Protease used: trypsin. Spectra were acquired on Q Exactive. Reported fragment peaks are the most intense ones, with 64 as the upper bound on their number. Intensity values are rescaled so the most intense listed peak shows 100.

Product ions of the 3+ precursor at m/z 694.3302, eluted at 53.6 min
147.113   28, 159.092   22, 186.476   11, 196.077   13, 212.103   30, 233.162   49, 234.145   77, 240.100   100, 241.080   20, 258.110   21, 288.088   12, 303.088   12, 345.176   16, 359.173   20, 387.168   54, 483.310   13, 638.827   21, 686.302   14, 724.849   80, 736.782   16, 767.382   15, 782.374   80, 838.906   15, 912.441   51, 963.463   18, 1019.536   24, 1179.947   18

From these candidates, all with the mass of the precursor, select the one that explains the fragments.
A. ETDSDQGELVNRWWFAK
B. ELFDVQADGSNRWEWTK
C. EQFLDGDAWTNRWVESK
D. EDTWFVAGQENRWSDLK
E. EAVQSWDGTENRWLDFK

The peptide is EQFLDGDAWTNRWVESK (C).

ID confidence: 99%
Peak assignments:
| m/z | ion |
|---|---|
| 147.113 | y(1) |
| 159.092 | imm. W |
| 234.145 | y(2) |
| 240.100 | b(2)-H2O |
| 241.080 | b(2)-NH3 |
| 258.110 | b(2) |
| 345.176 | y(3)-H2O |
| 359.173 | int(AWT) |
| 387.168 | b(3)-H2O |
| 638.827 | y(10)++ |
| 724.849 | y(12)++ |
| 782.374 | y(13)++ |
| 838.906 | y(14)++ |
| 912.441 | y(15)++ |
| 1019.536 | y(8) |